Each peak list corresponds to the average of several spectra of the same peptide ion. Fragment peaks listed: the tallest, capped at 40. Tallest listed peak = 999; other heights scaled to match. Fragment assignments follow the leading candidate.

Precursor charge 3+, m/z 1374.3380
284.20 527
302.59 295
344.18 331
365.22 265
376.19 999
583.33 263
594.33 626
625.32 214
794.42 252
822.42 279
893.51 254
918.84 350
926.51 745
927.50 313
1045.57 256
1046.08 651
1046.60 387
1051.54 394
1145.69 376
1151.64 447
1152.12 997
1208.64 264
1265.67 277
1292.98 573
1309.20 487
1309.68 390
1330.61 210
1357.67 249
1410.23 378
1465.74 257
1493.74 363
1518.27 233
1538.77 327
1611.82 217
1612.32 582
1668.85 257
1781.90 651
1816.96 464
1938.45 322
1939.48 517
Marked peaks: 594.33 (y10++), 893.51 (y15++), 1046.08 (y18++ +AFS), 1152.12 (y20++ +PD), 1208.64 (y21++ +L), 1265.67 (y22++ +N), 1309.20 (y23++ +S), 1410.23 (y25++ +AM), 1538.77 (y27++ +EQ), 1612.32 (y28++ +F), 1668.85 (y29++ +I), 1781.90 (y31++ +PE), 1938.45 (y34++ +PES), 1465.74 (y26-NH3++), 1816.96 (y32-NH3++), 376.19 (internal FLD), 1046.60 (y18++ isotope)
Leading candidate: NMPESPEIFEQAMSNLPDAFSPQLLFLDADRN(+0.98)TLIR
Probability: 90%
Elemental formula: C182H282N46O59S2
Calculated monoisotopic mass: 4119.9922 Da
Share of listed intensity explained: 50%
Bonds covered: 13 of 35

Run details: Organism(s): Escherichia coli. These are HCD spectra.